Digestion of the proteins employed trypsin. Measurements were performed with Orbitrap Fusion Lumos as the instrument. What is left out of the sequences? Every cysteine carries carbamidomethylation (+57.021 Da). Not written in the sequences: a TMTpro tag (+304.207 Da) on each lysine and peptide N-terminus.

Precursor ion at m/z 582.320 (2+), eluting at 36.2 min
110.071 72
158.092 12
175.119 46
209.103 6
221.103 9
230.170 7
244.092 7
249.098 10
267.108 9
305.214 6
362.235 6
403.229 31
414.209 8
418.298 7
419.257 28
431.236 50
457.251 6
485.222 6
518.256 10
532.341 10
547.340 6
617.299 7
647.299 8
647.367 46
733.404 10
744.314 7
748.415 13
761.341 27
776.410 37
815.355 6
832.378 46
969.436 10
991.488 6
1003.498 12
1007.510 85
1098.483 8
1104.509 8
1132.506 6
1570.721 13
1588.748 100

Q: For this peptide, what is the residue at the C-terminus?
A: Residue: arginine (R).

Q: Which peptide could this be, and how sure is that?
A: IEADQGAR [secure, 98%]

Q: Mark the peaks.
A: 158.09 = y1-NH3 | 175.12 = y1 | 305.21 = tag ion | 414.21 = y4-NH3 | 418.30 = b1 | 431.24 = y4 | 547.34 = b2 | 617.30 = y6 | 733.40 = b4
Looks chimeric with: NIDEHANEDVER (3+), giving 403.23 = y3 | 518.26 = y4 | 532.34 = b2 | 647.30 = y5 | 647.37 = b3 | 761.34 = y6 | 776.41 = b4 | 832.38 = y7 | 969.44 = y8 | 1098.48 = y9 | 1570.72 = b11